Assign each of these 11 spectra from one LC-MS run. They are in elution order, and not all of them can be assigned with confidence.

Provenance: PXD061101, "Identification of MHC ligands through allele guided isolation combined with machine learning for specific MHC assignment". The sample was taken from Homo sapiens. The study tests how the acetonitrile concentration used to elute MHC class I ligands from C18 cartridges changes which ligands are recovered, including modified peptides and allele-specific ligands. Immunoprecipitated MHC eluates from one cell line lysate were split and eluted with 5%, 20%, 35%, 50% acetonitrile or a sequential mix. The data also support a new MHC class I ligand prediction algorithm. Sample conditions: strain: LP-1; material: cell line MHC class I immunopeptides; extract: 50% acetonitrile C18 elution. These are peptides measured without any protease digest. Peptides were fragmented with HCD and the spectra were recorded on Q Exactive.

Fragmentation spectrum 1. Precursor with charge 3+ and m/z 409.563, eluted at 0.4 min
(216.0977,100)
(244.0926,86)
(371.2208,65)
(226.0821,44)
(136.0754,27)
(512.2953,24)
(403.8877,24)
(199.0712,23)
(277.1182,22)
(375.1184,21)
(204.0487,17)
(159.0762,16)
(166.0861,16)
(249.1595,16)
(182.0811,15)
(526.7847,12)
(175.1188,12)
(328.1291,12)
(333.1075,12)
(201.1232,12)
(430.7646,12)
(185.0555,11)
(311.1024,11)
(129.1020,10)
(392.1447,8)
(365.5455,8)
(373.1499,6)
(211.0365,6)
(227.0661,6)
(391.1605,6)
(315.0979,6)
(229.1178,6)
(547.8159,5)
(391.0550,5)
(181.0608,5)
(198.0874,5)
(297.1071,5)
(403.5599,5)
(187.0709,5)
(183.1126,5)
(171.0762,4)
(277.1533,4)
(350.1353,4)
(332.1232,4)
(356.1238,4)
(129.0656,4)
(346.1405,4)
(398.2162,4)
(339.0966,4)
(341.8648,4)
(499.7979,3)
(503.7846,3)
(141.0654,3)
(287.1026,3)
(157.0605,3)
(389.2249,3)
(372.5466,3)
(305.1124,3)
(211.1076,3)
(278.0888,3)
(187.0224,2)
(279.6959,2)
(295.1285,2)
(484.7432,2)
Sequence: unidentified
Neutral mass: 1225.667 Da

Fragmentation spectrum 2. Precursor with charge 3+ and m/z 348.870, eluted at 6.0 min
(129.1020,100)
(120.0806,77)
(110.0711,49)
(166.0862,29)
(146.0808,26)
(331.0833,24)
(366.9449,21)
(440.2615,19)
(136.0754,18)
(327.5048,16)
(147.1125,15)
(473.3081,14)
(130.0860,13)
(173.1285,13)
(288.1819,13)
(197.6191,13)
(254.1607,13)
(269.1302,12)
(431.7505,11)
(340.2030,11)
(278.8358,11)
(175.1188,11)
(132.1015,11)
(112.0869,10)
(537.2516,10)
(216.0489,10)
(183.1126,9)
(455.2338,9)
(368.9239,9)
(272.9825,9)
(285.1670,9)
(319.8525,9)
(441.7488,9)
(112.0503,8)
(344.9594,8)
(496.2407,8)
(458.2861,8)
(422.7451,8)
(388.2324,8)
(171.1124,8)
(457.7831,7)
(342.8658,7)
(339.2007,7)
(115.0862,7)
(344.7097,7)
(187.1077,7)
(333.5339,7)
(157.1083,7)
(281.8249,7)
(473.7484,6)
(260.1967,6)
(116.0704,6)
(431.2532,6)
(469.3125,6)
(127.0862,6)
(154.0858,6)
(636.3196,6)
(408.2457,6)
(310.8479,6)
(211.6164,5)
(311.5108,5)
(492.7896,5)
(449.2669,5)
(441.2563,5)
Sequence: no confident match
Neutral mass: 1043.588 Da

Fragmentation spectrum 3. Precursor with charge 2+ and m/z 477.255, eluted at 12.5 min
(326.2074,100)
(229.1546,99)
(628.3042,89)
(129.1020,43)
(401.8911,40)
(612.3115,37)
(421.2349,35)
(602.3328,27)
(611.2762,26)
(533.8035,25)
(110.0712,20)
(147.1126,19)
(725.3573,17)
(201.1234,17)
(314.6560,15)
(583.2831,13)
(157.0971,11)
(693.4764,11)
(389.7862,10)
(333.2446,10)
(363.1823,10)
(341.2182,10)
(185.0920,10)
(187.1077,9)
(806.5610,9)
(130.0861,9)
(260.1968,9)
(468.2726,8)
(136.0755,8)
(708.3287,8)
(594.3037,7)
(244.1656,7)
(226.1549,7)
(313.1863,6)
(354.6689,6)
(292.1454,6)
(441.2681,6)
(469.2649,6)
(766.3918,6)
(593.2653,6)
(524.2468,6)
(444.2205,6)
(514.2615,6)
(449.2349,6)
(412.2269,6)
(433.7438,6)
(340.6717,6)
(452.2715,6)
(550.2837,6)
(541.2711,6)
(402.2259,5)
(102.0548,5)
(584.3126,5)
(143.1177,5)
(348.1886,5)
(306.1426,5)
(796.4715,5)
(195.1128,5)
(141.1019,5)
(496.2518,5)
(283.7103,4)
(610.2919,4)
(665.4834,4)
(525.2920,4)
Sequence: none found
Neutral mass: 952.495 Da

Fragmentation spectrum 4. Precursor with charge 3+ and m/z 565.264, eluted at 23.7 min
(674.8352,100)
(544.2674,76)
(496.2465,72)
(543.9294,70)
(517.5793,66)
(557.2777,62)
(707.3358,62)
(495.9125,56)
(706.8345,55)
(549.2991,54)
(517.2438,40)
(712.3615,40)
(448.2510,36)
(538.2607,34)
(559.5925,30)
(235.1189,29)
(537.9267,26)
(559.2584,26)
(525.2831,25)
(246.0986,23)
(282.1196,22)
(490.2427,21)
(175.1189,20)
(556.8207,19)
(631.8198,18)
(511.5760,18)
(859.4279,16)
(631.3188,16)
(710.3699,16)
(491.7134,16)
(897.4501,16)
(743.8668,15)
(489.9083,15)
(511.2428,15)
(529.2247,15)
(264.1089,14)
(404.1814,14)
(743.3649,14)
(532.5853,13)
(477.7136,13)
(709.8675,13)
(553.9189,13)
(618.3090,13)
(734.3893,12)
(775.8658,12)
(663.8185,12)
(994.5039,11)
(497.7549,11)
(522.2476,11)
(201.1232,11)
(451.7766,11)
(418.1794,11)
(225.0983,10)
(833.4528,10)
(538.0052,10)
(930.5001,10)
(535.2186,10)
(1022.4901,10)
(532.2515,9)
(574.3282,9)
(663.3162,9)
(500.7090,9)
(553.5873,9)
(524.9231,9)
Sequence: none found
Neutral mass: 1692.770 Da

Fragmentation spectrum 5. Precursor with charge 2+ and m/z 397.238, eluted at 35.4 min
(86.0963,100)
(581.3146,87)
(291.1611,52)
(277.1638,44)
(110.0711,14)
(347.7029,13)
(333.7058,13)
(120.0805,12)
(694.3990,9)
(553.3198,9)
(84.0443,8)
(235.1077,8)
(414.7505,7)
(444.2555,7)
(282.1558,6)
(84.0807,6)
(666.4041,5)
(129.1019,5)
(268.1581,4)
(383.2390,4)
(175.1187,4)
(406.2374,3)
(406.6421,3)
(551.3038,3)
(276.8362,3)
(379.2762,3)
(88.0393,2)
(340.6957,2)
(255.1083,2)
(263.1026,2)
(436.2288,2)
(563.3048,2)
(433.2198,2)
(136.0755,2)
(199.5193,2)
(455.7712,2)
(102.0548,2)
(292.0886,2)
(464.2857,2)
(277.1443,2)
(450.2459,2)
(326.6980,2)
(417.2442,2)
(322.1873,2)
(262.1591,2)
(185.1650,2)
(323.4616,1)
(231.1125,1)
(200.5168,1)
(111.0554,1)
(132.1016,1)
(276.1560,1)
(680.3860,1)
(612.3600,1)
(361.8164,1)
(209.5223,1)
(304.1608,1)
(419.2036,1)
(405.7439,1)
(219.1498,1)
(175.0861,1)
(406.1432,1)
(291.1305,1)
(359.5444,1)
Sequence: LVHSGPGK-[Amidated] (prob. 25%)
Neutral mass: 792.461 Da
Annotation: {"84.0807": "immonium K-NH3", "86.0963": "immonium L/I", "110.0711": "immonium H", "129.1019": "y1-NH3", "185.1650": "a2", "282.1558": "y6-H2O^2+", "291.1611": "y6^2+", "340.6957": "y7^2+", "444.2555": "y5", "563.3048": "y6-H2O", "581.3146": "y6", "680.3860": "y7"}

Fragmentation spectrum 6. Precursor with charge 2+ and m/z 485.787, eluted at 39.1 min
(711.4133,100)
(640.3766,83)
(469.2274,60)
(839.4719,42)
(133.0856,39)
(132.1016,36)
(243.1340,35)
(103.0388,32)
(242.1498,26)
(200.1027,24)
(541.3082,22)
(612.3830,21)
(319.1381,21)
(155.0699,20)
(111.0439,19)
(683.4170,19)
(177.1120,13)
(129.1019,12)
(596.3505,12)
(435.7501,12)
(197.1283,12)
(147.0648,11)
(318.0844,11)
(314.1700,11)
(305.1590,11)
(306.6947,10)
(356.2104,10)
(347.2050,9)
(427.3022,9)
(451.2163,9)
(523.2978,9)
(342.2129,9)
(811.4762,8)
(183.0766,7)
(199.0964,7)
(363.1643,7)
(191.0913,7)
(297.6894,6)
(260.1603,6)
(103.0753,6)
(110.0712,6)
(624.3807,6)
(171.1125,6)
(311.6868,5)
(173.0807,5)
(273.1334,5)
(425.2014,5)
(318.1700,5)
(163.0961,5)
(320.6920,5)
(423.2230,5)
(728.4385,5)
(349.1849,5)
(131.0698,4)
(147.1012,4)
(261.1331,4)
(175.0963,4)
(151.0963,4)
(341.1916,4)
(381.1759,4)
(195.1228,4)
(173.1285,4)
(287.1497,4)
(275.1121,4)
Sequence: SPRVTVAQL (prob. 90%)
Neutral mass: 969.559 Da; Order not fixed by the main ion series: S1-R3, V4-T5
Annotation: {"132.1016": "y1", "171.1125": "int. VA", "200.1027": "int. AQ", "242.1498": "y2-H2O", "243.1340": "y2-NH3", "260.1603": "y2", "311.6868": "b6-H2O^2+", "314.1700": "y3-NH3", "320.6920": "b6^2+", "341.1916": "b3", "347.2050": "b7-H2O^2+", "356.2104": "b7^2+", "523.2978": "b5-H2O", "541.3082": "b5", "612.3830": "a6", "624.3807": "int. PRVTVA", "640.3766": "b6", "683.4170": "a7", "711.4133": "b7", "811.4762": "a8", "839.4719": "b8"}

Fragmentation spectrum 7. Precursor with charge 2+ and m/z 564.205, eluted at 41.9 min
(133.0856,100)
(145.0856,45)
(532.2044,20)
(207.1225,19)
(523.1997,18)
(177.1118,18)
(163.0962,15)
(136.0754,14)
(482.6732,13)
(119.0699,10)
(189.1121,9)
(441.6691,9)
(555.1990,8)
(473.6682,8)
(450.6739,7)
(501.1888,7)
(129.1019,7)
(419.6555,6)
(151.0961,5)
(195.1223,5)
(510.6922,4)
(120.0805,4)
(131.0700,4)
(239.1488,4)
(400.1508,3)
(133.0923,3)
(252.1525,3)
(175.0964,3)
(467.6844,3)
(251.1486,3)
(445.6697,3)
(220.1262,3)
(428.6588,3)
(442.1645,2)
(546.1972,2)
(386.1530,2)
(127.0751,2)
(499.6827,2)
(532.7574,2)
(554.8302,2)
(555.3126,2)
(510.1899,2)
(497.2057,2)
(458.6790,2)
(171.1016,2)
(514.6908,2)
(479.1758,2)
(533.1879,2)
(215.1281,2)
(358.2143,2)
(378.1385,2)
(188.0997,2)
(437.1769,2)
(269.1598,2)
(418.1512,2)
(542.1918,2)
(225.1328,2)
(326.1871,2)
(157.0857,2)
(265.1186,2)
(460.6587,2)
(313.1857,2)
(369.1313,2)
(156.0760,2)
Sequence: unidentified
Neutral mass: 1126.395 Da

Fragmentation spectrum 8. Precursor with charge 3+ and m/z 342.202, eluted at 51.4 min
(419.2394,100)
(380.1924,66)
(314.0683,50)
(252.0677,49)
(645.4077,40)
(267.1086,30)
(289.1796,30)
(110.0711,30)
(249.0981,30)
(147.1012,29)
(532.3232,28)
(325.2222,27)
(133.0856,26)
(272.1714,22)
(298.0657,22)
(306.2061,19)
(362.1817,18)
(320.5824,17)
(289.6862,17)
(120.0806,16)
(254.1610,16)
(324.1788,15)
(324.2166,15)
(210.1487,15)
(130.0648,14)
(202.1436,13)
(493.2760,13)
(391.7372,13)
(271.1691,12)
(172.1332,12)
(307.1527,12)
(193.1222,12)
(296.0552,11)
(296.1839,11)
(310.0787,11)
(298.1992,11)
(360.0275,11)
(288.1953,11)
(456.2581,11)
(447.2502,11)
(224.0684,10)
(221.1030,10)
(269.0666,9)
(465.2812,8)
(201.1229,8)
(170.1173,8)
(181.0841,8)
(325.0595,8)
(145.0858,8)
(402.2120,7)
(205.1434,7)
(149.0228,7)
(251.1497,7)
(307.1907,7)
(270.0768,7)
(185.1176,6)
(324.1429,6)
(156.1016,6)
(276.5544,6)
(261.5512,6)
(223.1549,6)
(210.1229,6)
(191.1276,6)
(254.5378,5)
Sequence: LEHIIPRF (prob. 95%)
Neutral mass: 1023.584 Da; Order not fixed by the main ion series: P6-F8
Annotation: {"110.0711": "immonium H", "120.0806": "immonium F", "210.1229": "y3^2+", "362.1817": "b3-H2O", "380.1924": "b3", "391.7372": "y6^2+", "402.2120": "y3-NH3", "419.2394": "y3", "447.2502": "y7-H2O^2+", "456.2581": "y7^2+", "465.2812": "a4", "493.2760": "b4", "532.3232": "y4", "645.4077": "y5"}

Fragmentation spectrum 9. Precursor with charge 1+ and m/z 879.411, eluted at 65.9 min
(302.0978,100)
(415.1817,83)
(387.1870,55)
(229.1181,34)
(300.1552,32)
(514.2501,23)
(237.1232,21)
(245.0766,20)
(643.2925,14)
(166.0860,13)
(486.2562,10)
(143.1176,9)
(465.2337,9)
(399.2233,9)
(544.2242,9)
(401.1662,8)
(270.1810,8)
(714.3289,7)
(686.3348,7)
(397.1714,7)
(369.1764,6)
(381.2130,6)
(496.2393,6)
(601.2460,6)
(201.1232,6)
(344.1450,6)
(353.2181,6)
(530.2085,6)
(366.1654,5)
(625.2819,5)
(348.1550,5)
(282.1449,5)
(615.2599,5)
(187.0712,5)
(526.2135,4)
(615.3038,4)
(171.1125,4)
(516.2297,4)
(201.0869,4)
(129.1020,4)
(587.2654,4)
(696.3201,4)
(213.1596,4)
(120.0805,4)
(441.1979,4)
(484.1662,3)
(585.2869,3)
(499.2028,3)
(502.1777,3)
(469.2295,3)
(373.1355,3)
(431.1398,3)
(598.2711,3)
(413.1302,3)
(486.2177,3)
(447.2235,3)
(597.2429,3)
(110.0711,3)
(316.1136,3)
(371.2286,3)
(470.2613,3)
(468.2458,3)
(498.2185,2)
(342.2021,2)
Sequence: DEGIVEAF (prob. 98%)
Neutral mass: 878.404 Da; Order not fixed by the main ion series: D1-E2
Annotation: {"120.0805": "immonium F", "143.1176": "int. GI-CO", "166.0860": "y1", "171.1125": "int. GI", "187.0712": "int. EG", "201.0869": "int. EA", "201.1232": "int. VE-CO", "213.1596": "int. IV", "229.1181": "int. VE", "237.1232": "y2", "245.0766": "b2", "270.1810": "int. GIV", "282.1449": "int. EGI-H2O", "300.1552": "int. EGI", "302.0978": "b3", "342.2021": "int. IVE", "348.1550": "y3-H2O", "366.1654": "y3", "387.1870": "a4", "397.1714": "b4-H2O", "399.2233": "int. EGIV", "415.1817": "b4", "447.2235": "y4-H2O", "465.2337": "y4", "486.2562": "a5", "496.2393": "b5-H2O", "514.2501": "b5", "625.2819": "b6-H2O", "643.2925": "b6", "686.3348": "a7", "696.3201": "b7-H2O", "714.3289": "b7"}

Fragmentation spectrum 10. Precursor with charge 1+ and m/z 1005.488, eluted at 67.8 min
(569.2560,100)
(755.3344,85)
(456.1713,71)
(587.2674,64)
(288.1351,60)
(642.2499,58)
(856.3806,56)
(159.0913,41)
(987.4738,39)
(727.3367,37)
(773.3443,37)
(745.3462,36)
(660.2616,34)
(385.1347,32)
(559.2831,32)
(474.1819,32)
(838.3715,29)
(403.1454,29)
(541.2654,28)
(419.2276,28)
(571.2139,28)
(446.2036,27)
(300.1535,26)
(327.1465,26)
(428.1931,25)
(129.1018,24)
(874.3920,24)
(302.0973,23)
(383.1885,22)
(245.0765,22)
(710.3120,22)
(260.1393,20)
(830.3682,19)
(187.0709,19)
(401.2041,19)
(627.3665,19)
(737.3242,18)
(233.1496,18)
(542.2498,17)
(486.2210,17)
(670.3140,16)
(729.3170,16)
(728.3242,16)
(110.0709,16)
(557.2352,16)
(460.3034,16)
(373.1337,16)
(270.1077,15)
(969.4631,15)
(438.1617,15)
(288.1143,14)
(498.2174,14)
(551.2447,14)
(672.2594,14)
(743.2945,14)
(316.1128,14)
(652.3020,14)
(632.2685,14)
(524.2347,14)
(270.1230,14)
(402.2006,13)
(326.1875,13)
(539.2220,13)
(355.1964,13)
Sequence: IADEGTWTL (prob. 90%)
Neutral mass: 1004.481 Da; Order not fixed by the main ion series: I1-D3, E4-G5
Annotation: {"159.0913": "immonium W", "233.1496": "y2", "300.1535": "b3", "302.0973": "int. DEG", "316.1128": "int. ADE", "373.1337": "int. ADEG", "403.1454": "int. DEGT", "419.2276": "y3", "446.2036": "int. GTWT", "486.2210": "b5", "559.2831": "y5-H2O", "569.2560": "b6-H2O", "587.2674": "b6", "745.3462": "a7", "755.3344": "b7-H2O", "773.3443": "b7", "856.3806": "b8-H2O", "874.3920": "b8", "987.4738": "precursor-H2O"}

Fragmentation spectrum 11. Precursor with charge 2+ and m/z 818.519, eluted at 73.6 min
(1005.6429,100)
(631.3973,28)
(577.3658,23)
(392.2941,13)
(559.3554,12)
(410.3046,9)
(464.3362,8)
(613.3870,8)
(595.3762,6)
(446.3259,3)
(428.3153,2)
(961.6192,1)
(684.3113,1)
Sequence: no peptide assigned
Neutral mass: 1635.023 Da